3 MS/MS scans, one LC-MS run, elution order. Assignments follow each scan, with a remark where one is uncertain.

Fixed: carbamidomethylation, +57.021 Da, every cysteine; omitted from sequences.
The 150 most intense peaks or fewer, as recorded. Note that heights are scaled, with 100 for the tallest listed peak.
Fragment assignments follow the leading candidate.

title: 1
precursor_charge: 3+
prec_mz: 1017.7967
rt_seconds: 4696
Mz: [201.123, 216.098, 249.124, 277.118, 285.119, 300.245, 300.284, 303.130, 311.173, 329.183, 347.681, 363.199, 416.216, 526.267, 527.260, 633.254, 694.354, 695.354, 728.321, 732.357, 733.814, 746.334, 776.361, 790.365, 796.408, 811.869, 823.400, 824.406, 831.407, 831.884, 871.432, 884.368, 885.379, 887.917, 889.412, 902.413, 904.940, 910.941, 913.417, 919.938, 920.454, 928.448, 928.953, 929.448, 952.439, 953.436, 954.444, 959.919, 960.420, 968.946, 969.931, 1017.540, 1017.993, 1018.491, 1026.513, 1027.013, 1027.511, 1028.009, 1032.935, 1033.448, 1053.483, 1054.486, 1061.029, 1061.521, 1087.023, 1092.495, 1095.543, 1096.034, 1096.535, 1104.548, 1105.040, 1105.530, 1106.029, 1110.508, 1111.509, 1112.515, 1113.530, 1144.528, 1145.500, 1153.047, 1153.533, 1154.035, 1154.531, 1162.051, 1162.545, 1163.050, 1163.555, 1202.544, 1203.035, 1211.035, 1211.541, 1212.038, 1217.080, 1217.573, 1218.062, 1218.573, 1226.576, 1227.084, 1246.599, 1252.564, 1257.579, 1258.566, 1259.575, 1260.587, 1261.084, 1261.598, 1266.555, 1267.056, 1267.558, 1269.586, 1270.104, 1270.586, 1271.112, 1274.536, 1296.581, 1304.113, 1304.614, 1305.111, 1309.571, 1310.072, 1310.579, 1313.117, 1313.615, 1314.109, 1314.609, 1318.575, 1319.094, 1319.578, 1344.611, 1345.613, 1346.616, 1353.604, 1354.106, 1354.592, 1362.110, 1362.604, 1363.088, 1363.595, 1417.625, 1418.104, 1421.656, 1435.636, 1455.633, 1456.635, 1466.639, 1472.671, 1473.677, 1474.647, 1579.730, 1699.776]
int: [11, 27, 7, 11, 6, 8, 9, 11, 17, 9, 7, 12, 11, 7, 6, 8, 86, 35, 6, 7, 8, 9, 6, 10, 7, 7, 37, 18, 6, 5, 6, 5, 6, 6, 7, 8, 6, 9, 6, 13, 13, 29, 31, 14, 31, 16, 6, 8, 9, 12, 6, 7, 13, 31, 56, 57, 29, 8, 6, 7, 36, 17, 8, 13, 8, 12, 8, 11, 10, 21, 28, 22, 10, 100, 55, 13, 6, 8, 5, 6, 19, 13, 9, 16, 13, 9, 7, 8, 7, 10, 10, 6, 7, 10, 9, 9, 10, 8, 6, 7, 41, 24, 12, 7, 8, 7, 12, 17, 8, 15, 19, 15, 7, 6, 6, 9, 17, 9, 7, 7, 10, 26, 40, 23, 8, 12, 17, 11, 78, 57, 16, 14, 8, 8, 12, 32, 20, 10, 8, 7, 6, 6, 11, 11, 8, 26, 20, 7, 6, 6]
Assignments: 201.123 = b_2, 216.098 = internal-SQ, 285.119 = internal-SQS-H2O, 303.130 = internal-SQS, 311.173 = b_3-H2O, 329.183 = b_3, 347.681 = y_6 2+, 363.199 = y_3, 416.216 = b_4, 526.267 = y_4, 694.354 = y_6, 695.354 = y_6 M+1, 728.321 = b_7-H2O, 733.814 = b_13 2+, 746.334 = b_7, 790.365 = b_14 2+, 823.400 = y_7, 824.406 = y_7 M+1, 919.938 = y_16-NH3 2+, 928.448 = y_16 2+, 928.953 = y_16 2+ M+1, 929.448 = y_16 2+ M+2, 952.439 = y_8, 953.436 = y_8 M+1, 954.444 = y_8 M+2, 1026.513 = y_18 2+, 1027.013 = y_18 2+ M+1, 1027.511 = y_18 2+ M+2, 1028.009 = y_18 2+ M+3, 1053.483 = y_9, 1054.486 = y_9 M+1, 1061.029 = y_19-H3PO4 2+, 1092.495 = y_10-H2O, 1104.548 = y_20-H3PO4 2+, 1105.040 = y_20-H3PO4 2+ M+1, 1110.508 = y_10, 1111.509 = y_10 M+1, 1112.515 = y_10 M+2, 1144.528 = y_20-H2O 2+, 1153.533 = y_20 2+, 1154.035 = y_20 2+ M+1, 1154.531 = y_20 2+ M+2, 1162.051 = y_21-H3PO4 2+, 1162.545 = y_21-H3PO4 2+ M+1, 1163.050 = y_21-H3PO4 2+ M+2, 1163.555 = y_21-H3PO4 2+ M+3, 1202.544 = y_21-NH3 2+, 1211.035 = y_21 2+, 1211.541 = y_21 2+ M+1, 1212.038 = y_21 2+ M+2, 1257.579 = y_11, 1266.555 = y_22-NH3 2+, 1267.056 = y_22-NH3 2+ M+1, 1267.558 = y_22-NH3 2+ M+2, 1269.586 = y_23-H3PO4 2+, 1309.571 = y_23-H2O 2+, 1310.072 = y_23-H2O 2+ M+1, 1310.579 = y_23-H2O 2+ M+2, 1313.117 = y_24-H3PO4 2+, 1313.615 = y_24-H3PO4 2+ M+1, 1314.109 = y_24-H3PO4 2+ M+2, 1314.609 = y_24-H3PO4 2+ M+3, 1318.575 = y_23 2+, 1344.611 = y_12, 1345.613 = y_12 M+1, 1346.616 = y_12 M+2, 1353.604 = y_24-NH3 2+, 1354.106 = y_24-NH3 2+ M+1, 1362.110 = y_24 2+, 1362.604 = y_24 2+ M+1, 1417.625 = y_25-NH3 2+, 1455.633 = y_13-NH3, 1456.635 = y_13-NH3 M+1, 1466.639 = b_13, 1472.671 = y_13, 1473.677 = y_13 M+1, 1579.730 = b_14, 1699.776 = y_15
Rank 1: LSQSSQDSS[+79.9663]PVRNLQSFGTEEPAYSTR, probability 95%
PTMs: phosphorylation on S9

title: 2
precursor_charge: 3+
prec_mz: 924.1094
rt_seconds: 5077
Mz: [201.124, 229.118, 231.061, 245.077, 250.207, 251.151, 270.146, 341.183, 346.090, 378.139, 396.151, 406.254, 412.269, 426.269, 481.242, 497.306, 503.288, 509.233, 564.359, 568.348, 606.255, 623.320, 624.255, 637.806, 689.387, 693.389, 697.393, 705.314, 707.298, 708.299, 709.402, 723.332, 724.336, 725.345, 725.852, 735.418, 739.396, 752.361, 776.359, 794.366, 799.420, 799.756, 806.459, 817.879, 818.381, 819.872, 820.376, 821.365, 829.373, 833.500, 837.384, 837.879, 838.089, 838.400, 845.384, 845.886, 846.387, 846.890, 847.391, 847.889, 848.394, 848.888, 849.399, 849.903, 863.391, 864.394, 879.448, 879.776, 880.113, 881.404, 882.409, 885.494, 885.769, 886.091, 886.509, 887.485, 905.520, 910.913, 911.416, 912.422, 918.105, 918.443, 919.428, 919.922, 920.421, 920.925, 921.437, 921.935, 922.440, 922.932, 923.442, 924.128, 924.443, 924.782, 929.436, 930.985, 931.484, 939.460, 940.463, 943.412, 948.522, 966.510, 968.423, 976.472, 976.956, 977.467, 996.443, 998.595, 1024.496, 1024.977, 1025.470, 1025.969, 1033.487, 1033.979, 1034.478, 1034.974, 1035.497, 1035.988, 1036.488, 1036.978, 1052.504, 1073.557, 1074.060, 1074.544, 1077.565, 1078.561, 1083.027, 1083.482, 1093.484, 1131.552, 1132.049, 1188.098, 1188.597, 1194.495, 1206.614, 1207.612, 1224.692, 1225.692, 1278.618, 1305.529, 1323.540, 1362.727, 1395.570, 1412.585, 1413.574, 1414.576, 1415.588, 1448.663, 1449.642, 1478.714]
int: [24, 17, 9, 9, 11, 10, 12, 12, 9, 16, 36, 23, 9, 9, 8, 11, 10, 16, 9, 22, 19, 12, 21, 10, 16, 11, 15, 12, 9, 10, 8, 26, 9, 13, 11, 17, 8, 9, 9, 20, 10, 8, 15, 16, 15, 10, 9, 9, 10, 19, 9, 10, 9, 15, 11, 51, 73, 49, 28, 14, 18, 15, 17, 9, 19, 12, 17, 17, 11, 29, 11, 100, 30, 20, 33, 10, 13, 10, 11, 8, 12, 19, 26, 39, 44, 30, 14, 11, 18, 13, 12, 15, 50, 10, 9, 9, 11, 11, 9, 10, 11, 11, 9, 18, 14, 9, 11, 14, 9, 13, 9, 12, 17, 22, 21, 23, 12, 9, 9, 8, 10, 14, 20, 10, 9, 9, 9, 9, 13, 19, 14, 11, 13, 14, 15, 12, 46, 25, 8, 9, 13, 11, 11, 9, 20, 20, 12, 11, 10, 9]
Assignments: 341.183 = internal-PDK, 378.139 = b_3-H2O, 396.151 = b_3, 481.242 = a_4, 503.288 = y_4, 509.233 = b_4, 606.255 = b_5-H2O, 624.255 = b_5, 637.806 = b_12-H2O 2+, 689.387 = y_6, 705.314 = b_6-H2O, 723.332 = b_6, 724.336 = b_6 M+1, 776.359 = b_7-H2O, 794.366 = b_7, 837.879 = b_16-H3PO4 2+, 838.089 = y_23 3+, 863.391 = b_8-H2O, 864.394 = b_8-H2O M+1, 881.404 = b_8, 882.409 = b_8 M+1, 885.494 = y_8, 918.105 = precursor-H2O 3+, 918.443 = precursor-H2O 3+ M+1, 943.412 = b_17 2+, 998.595 = y_9, 1024.496 = y_19 2+, 1093.484 = b_10, 1131.552 = y_21 2+, 1132.049 = y_21 2+ M+1, 1188.098 = y_22 2+, 1188.597 = y_22 2+ M+1, 1224.692 = y_11, 1225.692 = y_11 M+1, 1448.663 = b_14-H3PO4, 1478.714 = y_13
Rank 1: EEHLDVASPDKASS[+79.9663]PELPVSVENIK, probability 75% / EEHLDVASPDKAS[+79.9663]SPELPVSVENIK, probability 20%

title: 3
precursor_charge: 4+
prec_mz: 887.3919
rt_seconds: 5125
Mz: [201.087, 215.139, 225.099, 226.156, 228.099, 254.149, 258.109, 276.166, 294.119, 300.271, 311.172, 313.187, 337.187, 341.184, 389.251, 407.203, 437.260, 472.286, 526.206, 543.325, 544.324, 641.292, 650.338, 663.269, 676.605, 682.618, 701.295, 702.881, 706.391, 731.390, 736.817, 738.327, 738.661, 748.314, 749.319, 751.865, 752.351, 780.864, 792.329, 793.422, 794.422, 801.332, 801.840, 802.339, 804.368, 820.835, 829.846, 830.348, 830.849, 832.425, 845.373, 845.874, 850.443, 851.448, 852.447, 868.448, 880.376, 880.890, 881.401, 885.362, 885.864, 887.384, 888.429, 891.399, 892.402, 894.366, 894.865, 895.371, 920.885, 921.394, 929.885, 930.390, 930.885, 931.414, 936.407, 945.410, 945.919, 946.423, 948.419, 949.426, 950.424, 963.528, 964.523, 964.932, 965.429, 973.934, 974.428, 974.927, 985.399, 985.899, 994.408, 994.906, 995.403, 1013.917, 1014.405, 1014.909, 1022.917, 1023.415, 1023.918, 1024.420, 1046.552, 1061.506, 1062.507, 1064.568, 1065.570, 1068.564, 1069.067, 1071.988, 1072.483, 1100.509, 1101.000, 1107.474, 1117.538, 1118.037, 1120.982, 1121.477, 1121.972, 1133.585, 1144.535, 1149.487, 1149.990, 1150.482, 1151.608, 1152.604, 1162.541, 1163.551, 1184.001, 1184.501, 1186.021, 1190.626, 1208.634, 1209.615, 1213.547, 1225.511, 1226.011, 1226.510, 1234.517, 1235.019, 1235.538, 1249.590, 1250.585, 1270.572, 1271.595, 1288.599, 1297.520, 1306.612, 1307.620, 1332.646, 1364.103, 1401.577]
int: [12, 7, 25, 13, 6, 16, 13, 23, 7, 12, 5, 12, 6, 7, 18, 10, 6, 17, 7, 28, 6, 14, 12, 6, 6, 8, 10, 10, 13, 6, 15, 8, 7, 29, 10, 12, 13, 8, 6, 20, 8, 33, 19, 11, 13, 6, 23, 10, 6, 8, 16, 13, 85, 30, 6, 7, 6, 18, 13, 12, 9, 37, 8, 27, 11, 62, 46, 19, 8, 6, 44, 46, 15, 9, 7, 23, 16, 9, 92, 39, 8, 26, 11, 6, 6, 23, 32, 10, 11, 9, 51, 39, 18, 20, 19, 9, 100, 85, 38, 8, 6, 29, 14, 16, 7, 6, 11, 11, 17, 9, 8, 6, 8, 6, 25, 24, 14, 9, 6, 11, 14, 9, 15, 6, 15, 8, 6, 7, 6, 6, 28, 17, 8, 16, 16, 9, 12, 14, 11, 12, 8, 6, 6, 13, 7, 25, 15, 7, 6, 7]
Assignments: 201.087 = internal-AE, 215.139 = internal-TL, 225.099 = b_2, 254.149 = internal-GPV, 258.109 = internal-AEG, 276.166 = y_2, 294.119 = b_3-H3PO4, 311.172 = internal-GPVG, 341.184 = internal-PVGS, 389.251 = y_3, 407.203 = b_4-H3PO4, 472.286 = y_4-H3PO4, 543.325 = y_5-H3PO4, 544.324 = y_5-H3PO4 M+1, 641.292 = y_5, 650.338 = b_6-H3PO4, 663.269 = b_19 3+, 701.295 = b_13 2+, 702.881 = y_14-H3PO4 2+, 706.391 = y_6-H3PO4, 731.390 = y_15-H3PO4 2+, 736.817 = b_14 2+, 748.314 = b_6, 749.319 = b_6 M+1, 751.865 = y_14 2+, 752.351 = b_15-H3PO4 2+, 780.864 = b_16-H3PO4 2+, 792.329 = b_15-H2O 2+, 793.422 = y_7-H3PO4, 794.422 = y_7-H3PO4 M+1, 801.332 = b_15 2+, 801.840 = b_15 2+ M+1, 802.339 = b_15 2+ M+2, 804.368 = y_6, 820.835 = b_16-H2O 2+, 829.846 = b_16 2+, 830.348 = b_16 2+ M+1, 830.849 = b_16 2+ M+2, 845.373 = b_7, 850.443 = y_8-H3PO4, 851.448 = y_8-H3PO4 M+1, 852.447 = y_8-H3PO4 M+2, 880.890 = b_18-H3PO4 2+, 885.362 = b_8-NH3, 891.399 = y_7, 892.402 = y_7 M+1, 894.366 = b_17 2+, 894.865 = b_17 2+ M+1, 895.371 = b_17 2+ M+2, 920.885 = b_18-H2O 2+, 921.394 = b_18-H2O 2+ M+1, 929.885 = b_18 2+, 930.390 = b_18 2+ M+1, 930.885 = b_18 2+ M+2, 945.410 = b_19-H3PO4 2+, 945.919 = b_19-H3PO4 2+ M+1, 946.423 = b_19-H3PO4 2+ M+2, 948.419 = y_8, 949.426 = y_8 M+1, 950.424 = y_8 M+2, 963.528 = y_9-H3PO4, 964.932 = y_19-NH3 2+, 965.429 = y_19-NH3 2+ M+1, 973.934 = b_20-H3PO4 2+, 974.428 = b_20-H3PO4 2+ M+1, 974.927 = b_20-H3PO4 2+ M+2, 985.399 = b_19-H2O 2+, 985.899 = b_19-H2O 2+ M+1, 994.408 = b_19 2+, 994.906 = b_19 2+ M+1, 995.403 = b_19 2+ M+2, 1013.917 = b_20-H2O 2+, 1014.405 = b_20-NH3 2+, 1014.909 = b_20-NH3 2+ M+1, 1022.917 = b_20 2+, 1023.415 = b_20 2+ M+1, 1023.918 = b_20 2+ M+2, 1024.420 = b_20 2+ M+3, 1061.506 = y_9, 1062.507 = y_9 M+1, 1064.568 = y_10-H3PO4, 1065.570 = y_10-H3PO4 M+1, 1071.988 = b_22-H3PO4 2+, 1072.483 = b_22-H3PO4 2+ M+1, 1120.982 = b_22 2+, 1121.477 = b_22 2+ M+1, 1121.972 = b_22 2+ M+2, 1144.535 = y_10-H2O, 1149.487 = b_23 2+, 1149.990 = b_23 2+ M+1, 1150.482 = b_23 2+ M+2, 1151.608 = y_11-H3PO4, 1152.604 = y_11-H3PO4 M+1, 1162.541 = y_10, 1163.551 = y_10 M+1, 1184.001 = b_24-H2O 2+, 1184.501 = b_24-H2O 2+ M+1, 1208.634 = y_12-H3PO4, 1234.517 = b_25-H2O 2+, 1235.019 = b_25-H2O 2+ M+1, 1249.590 = y_11, 1250.585 = y_11 M+1, 1288.599 = y_12-H2O, 1306.612 = y_12, 1307.620 = y_12 M+1, 1401.577 = b_13
Rank 1: SHS[+79.9663]LSRPGPTEGDAEGEAEGPVGSTLGSYAT[+79.9663]LTR, probability 55% / SHSLSRPGPT[+79.9663]EGDAEGEAEGPVGSTLGSYAT[+79.9663]LTR, probability 20% / SHSLS[+79.9663]RPGPTEGDAEGEAEGPVGSTLGSYAT[+79.9663]LTR, probability 20%

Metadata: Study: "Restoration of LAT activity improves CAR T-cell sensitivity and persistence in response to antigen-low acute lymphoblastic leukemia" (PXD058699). Sample: Homo sapiens. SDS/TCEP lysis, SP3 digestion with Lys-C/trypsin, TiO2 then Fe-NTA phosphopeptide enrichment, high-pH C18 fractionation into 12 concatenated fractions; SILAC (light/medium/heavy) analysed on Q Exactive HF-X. Proteolysis: trypsin. The instrument in this experiment was Q Exactive HF-X; ions were fragmented by HCD.